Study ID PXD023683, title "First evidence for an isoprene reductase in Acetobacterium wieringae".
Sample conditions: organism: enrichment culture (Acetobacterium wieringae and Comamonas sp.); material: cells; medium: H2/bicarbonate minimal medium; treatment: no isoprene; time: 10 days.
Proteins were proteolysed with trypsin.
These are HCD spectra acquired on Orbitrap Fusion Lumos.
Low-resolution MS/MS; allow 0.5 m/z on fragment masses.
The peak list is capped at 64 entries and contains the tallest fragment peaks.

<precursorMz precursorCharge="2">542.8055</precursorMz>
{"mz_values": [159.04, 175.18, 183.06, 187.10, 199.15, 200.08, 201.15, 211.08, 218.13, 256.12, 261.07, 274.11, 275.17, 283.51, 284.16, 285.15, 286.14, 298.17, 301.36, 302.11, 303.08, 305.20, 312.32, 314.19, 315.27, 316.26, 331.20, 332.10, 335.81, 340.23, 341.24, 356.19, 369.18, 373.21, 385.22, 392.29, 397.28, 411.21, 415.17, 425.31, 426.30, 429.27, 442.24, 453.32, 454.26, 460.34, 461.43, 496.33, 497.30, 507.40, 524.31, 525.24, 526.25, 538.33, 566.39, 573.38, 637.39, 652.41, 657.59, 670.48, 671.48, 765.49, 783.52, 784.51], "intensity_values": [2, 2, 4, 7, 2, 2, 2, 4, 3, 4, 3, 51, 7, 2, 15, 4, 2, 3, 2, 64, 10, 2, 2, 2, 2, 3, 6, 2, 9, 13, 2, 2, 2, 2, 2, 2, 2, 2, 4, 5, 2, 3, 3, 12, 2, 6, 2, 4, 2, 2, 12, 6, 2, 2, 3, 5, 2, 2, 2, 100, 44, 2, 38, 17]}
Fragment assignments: y2 218.13 | y3 331.20 | y4 460.34 | y5 573.38 | y6 670.48 | y6^2+ 335.81 | y7 783.52 | y7^2+ 392.29 | b2 302.11 | b3 415.17 | y3-NH3 314.19 | y4-H2O 442.24 | y6-H2O 652.41 | b2-H2O 284.16 | a2 274.11 | W immonium 159.04 | y4 M+1 461.43 | y6 M+1 671.48 | y7 M+1 784.51
Matches: {"DWLPLELAK": 0.99}
Modifications: none
Calculated mass: 1083.5964 Da
Error: +0.0 ppm
Explained intensity: 71%
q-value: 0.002
Measured neutral mass: 1083.596 Da
Order taken from the database: D1-W2, A8-K9